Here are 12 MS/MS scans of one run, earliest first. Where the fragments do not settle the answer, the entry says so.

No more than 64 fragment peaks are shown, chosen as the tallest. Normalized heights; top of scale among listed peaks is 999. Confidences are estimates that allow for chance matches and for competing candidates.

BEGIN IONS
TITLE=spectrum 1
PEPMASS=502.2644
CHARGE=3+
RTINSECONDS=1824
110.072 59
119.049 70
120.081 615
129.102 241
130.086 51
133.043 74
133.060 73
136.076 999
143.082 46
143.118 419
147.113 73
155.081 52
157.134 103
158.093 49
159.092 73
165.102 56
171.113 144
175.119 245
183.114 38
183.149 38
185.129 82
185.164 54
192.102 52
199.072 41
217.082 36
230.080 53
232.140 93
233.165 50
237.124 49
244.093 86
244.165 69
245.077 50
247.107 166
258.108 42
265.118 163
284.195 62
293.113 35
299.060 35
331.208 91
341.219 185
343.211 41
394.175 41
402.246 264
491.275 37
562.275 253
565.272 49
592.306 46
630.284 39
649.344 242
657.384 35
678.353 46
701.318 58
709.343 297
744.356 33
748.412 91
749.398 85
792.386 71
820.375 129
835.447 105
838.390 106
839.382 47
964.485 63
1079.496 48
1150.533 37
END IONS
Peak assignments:
mz,ion
175.119,y1
491.275,y4
649.344,y6
748.412,y7
835.447,y8
964.485,y9
171.113,b2
284.195,b3
158.093,y1-NH3
343.211,y3-NH3
143.118,a2
258.108,internal AAD
Best match: GILAADESVGTMGKR [99%]
Calculated monoisotopic mass: 1503.7715 Da
Bond coverage: 8 of 14
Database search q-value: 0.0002
Stretches of unproven order: G1-I2, A4-D6, G10-T11, M12-K14

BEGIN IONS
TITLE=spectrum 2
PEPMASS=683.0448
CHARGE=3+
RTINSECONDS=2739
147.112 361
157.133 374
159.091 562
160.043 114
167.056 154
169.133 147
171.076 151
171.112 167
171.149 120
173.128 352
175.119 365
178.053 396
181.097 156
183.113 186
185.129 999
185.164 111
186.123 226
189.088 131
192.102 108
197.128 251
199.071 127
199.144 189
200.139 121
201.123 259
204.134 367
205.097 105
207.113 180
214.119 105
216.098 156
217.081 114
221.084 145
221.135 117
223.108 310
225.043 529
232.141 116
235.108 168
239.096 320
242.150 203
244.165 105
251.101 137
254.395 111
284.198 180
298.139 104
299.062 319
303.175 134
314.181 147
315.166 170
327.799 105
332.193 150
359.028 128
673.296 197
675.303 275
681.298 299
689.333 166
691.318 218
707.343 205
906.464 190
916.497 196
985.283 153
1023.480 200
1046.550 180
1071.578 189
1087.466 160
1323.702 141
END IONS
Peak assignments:
mz,ion
147.112,y1
204.134,y2
332.193,y3
185.129,b2
284.198,b3
186.123,y2-H2O
314.181,y3-H2O
315.166,y3-NH3
157.133,a2
Best match: IAVVANPSHLEAVDTVVQGK [90%]
Calculated monoisotopic mass: 2046.1110 Da
Bond coverage: 5 of 19
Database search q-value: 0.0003
Stretches of unproven order: I1-A2, V4-V17

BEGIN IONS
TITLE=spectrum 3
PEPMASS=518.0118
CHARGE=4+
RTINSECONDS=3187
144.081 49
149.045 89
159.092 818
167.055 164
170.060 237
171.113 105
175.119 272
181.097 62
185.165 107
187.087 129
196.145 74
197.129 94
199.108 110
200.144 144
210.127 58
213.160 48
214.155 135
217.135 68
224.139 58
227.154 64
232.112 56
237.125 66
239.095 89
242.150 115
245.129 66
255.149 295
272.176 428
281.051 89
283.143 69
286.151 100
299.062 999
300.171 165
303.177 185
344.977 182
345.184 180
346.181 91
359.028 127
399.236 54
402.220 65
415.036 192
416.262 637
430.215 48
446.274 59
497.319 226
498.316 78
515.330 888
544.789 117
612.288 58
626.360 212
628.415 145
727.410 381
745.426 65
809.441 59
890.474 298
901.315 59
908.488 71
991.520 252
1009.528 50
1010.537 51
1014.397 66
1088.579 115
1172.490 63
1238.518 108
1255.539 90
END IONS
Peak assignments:
mz,ion
175.119,y1
303.177,y2
416.262,y3
515.330,y4
628.415,y5
242.150,b2
1255.539,b12
286.151,y2-NH3
399.236,y3-NH3
497.319,y4-H2O
224.139,b2-H2O
1238.518,b12-NH3
214.155,a2
159.092,Imm-W
Best match: QILC[+57.0215]DTHTDGGGWIVLQR [90%]
Calculated monoisotopic mass: 2068.0160 Da
Bond coverage: 7 of 17
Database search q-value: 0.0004
Stretches of unproven order: Q1-I2, L3-G12

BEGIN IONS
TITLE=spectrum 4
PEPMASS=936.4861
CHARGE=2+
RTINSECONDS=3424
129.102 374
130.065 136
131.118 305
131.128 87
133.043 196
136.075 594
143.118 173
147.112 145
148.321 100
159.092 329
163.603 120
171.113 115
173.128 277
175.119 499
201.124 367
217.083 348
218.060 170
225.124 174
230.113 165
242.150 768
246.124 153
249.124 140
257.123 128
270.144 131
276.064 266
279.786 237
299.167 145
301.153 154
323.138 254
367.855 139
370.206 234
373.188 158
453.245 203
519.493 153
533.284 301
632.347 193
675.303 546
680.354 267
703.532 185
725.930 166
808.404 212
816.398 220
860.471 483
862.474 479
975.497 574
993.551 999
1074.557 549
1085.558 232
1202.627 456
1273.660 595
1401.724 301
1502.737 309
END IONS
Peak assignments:
mz,ion
175.119,y1
533.284,y4
632.347,y5
860.471,y7
975.497,y8
1074.557,y9
1202.627,y10
1273.660,y11
1401.724,y12
1502.737,y13
242.150,b2
370.206,b3
225.124,b2-NH3
453.245,b4-H2O
301.153,internal TQA
Best match: LQQTQAQVDEVVNIMR [99%]
Calculated monoisotopic mass: 1870.9571 Da
Bond coverage: 11 of 15
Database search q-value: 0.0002
Stretches of unproven order: L1-Q2, E10-V11, N13-M15

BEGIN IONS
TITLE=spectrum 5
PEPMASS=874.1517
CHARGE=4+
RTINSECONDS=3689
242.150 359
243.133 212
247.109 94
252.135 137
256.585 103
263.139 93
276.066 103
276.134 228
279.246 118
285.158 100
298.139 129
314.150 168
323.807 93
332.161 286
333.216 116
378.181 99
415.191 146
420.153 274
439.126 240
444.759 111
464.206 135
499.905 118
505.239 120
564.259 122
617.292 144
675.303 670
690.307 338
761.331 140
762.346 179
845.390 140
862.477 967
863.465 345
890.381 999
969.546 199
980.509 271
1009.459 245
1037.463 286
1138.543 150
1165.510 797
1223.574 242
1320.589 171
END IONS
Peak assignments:
mz,ion
1223.574,y10
464.206,b3
690.307,b5
761.331,b6
890.381,b7
1037.463,b8
1165.510,b9
675.303,b11²⁺
1009.459,a8
242.150,internal AGI
298.139,internal PEA
314.150,internal PSF-H2O
332.161,internal PSF
Best match: FRC[+57.0215]PEAEFQPSFLGM[+15.9949]ESAGIHETTYNSIMK [85%]
Calculated monoisotopic mass: 3492.5788 Da
Bond coverage: 8 of 29
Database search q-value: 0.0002
Stretches of unproven order: F1-C3, P4-E5, P10-S11, F12-I20, H21-K30

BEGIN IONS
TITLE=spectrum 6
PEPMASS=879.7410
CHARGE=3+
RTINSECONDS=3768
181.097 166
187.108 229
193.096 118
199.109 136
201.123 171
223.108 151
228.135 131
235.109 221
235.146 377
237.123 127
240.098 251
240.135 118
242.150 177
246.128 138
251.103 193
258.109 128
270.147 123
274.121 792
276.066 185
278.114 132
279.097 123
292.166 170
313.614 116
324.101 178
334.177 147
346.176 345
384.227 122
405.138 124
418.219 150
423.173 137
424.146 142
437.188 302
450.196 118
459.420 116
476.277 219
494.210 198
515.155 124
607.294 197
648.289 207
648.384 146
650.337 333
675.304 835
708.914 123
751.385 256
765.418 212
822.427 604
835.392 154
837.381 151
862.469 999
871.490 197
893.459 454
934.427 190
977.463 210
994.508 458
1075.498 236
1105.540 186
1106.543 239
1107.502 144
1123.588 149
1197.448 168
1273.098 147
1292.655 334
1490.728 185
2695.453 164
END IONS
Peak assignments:
mz,ion
476.277,y4
650.337,y6
751.385,y7
822.427,y8
893.459,y9
994.508,y10
274.121,b2
437.188,b3
607.294,b5
835.392,b7
1105.540,y11-NH3
246.128,a2
334.177,internal YVA
423.173,internal C[+57.0215]YV
494.210,internal C[+57.0215]YVA
1106.543,y11-NH3 iso1
Best match: LC[+57.0215]YVALDFEQEM[+15.9949]QTAATSSSLEK [90%]
Calculated monoisotopic mass: 2636.1986 Da
Bond coverage: 10 of 22
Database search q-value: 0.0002
Stretches of unproven order: L1-C2, V4-A5, L6-D7, F8-Q13, S20-K23

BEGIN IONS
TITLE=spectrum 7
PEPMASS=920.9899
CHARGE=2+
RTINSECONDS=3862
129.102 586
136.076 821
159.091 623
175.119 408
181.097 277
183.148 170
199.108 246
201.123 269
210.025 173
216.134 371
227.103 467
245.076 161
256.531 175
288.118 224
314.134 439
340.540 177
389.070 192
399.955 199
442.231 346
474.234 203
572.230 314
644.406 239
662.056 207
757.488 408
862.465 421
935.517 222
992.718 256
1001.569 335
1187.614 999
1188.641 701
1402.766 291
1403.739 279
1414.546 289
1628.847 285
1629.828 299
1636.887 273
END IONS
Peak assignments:
mz,ion
175.119,y1
644.406,y6
757.488,y7
1001.569,y9
1187.614,y11
1402.766,y13
1628.847,y15
314.134,internal PES
442.231,internal PESK
Best match: [+42.0106]-AVPESKGEEDLATAILR [90%]
Calculated monoisotopic mass: 1839.9578 Da
Bond coverage: 7 of 16
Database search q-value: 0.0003
Stretches of unproven order: A1-V2, P3-E4, S5-K6, G7-E8, E9-D10, A12-L16

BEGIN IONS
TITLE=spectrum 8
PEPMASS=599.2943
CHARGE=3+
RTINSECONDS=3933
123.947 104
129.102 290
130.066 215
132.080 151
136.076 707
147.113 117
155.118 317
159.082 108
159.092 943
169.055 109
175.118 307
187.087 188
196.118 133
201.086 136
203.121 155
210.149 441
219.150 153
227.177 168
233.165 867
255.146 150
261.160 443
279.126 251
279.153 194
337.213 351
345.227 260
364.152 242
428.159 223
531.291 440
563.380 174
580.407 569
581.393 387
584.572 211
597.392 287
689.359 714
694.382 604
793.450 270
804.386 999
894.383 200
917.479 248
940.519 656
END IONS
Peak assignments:
mz,ion
175.118,y1
345.227,y3
531.291,y5
689.359,y7
804.386,y8
917.479,y9
203.121,a2
364.152,internal AEY
136.076,Imm-Y
159.092,Imm-W
Best match: VMAEYVWIDGTGEGLR [90%]
Calculated monoisotopic mass: 1794.8611 Da
Bond coverage: 6 of 15
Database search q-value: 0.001
Stretches of unproven order: V1-W7, G10-T11, G12-E13, G14-L15

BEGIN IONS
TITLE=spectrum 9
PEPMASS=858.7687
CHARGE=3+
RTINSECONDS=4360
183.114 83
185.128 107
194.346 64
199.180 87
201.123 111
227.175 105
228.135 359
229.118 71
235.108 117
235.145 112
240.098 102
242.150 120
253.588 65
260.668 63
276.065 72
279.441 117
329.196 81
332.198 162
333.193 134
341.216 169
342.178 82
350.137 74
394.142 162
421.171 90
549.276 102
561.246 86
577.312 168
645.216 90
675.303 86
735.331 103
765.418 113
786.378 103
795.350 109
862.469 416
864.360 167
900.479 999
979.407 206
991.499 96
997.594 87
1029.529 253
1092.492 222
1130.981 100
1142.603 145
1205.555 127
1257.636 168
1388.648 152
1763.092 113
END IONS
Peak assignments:
mz,ion
333.193,y2
549.276,y4
735.331,y6
864.360,y7
979.407,y8
1092.492,y9
1205.555,y10
228.135,b3
341.216,b4
Best match: GAVIQVKPVGIM[+15.9949]C[+57.0215]LIDEGETDWK [90%]
Calculated monoisotopic mass: 2573.2869 Da
Bond coverage: 9 of 22
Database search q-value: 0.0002
Stretches of unproven order: G1-V3, Q5-C13, G18-E19, T20-D21, W22-K23

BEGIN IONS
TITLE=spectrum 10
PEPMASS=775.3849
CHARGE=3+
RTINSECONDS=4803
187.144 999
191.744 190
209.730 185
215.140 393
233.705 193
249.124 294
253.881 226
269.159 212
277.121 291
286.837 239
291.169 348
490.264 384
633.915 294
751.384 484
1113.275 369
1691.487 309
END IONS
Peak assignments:
mz,ion
291.169,y3
490.264,y5
751.384,y7
215.140,b2
187.144,a2
Best match: TIVWNGPPGVFEFENFAQGSK [60%]

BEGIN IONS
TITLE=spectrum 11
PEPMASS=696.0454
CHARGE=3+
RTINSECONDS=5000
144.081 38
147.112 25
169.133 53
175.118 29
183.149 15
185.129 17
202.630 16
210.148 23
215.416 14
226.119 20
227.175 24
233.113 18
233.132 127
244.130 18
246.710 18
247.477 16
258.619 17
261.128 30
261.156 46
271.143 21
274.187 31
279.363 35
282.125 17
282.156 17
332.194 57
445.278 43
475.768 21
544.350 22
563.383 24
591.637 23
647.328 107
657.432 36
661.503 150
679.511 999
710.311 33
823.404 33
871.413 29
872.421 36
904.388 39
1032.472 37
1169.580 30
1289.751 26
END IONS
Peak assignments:
mz,ion
147.112,y1
261.156,y2
332.194,y3
445.278,y4
544.350,y5
657.432,y6
261.128,b2
244.130,y2-NH3
233.132,a2
Best match: M[+15.9949]LNEDELRDAILLVLANK [90%]
Calculated monoisotopic mass: 2085.1140 Da
Bond coverage: 7 of 17
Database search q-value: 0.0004
Stretches of unproven order: M1-L2, N3-L12

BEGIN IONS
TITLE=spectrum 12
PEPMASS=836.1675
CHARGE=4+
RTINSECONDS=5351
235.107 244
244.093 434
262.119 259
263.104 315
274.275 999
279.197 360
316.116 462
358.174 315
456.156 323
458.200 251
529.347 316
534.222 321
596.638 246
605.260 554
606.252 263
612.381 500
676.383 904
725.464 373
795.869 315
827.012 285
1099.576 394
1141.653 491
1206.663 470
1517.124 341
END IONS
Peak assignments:
mz,ion
529.347,y4
676.383,y5
534.222,b5
605.260,b6
612.381,y5-CH4SO
725.464,y6-CH4SO
1141.653,y10-CH4SO
316.116,internal DEA
Best match: AAFDEAIAQLDQLNEESYKDSTLIM[+15.9949]QLLR [60%]

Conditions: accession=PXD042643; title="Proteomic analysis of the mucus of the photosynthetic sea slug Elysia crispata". The sample originates from Elysia crispata. Mucus extracted in Tris/urea/SDS buffer, reduced, alkylated, acetone-precipitated; SDS-PAGE, in-gel trypsin digestion; nanoLC (EASY-Spray C18, 120 min gradient) on Q Exactive Orbitrap MS/MS. Sample conditions: material: mucus; time: adult. Proteolytic enzyme: trypsin. The fragmentation method was HCD, and the measurements were made on Q Exactive.